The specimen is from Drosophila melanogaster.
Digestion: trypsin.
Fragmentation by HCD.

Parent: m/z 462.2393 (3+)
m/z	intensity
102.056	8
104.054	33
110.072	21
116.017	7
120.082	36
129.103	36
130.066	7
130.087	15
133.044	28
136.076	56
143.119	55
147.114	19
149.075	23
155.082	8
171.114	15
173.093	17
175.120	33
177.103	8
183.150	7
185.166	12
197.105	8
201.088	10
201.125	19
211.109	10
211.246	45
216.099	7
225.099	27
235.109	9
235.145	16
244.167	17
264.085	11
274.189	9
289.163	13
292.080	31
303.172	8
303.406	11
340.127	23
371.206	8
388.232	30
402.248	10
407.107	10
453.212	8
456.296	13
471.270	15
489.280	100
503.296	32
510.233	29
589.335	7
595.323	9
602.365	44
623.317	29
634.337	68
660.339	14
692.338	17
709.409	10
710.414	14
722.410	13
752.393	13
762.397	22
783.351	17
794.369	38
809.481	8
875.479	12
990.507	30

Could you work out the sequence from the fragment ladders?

With m/z 462.2393 and charge 3+, the precursor has a neutral mass of 1383.696 Da.

With water plus a proton (19.018) as the starting point, the y ladder from the C-terminus reads:
y1 175.120: +156.102 = R
y2 274.189: +99.069 = V
y3 388.232: +114.043 = N
y4 489.280: +101.048 = T
y5 602.365: +113.085 = L/I
y6 762.397: +160.032 = C(+57.02)
y7 875.479: +113.082 = L/I
y8 990.507: +115.028 = D
MH+ - last y ion: 394.20 = a gap, not read here

b ladder, read from the N-terminal end, beginning with a proton (1.007):
b2 171.114: +170.107 = perhaps A + V, or G + L/I (order unknown)
b? 510.233: +339.119 = a gap, not read here
b? 623.317: +113.084 = L/I
b? 783.351: +160.034 = C(+57.02)

The complement of y 990.507 lies 224.09 from b 171.114: perhaps H + S (order unknown)

Together the steps give [gap 170.107][gap 224.09]DLC(cam)LTNVR, with each open stretch written as its mass. L is written for L/I.

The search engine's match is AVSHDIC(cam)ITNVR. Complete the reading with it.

The gap of 170.107 is AV, calculated 170.106.
The gap of 224.09 is SH, calculated 224.091.
The whole peptide comes to 1383.693 Da, against 1383.696 measured.

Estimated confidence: 99%
Ions assigned:
y4+ 489.280
a2+ 143.119
y5+ 602.365
y1+ 175.120
y3+ 388.232
y8+ 990.507
b5+ 510.233
b6+ 623.317
imm C(cam) 133.044
SHD internal 340.127
y6+ 762.397
imm H 110.072
b7+ 783.351
b2+ 171.114
y4-H2O+ 471.270
y7+ 875.479
y2+ 274.189
a6+ 595.323
y3-NH3+ 371.206
SHDI internal 453.212
Looks chimeric with: MC(cam)MTLGGR, charge 2, m/z 463.21; its peaks: y3+ 289.163, b2+ 292.080, y4+ 402.248, y5+ 503.296, y6+ 634.337, y7+ 794.369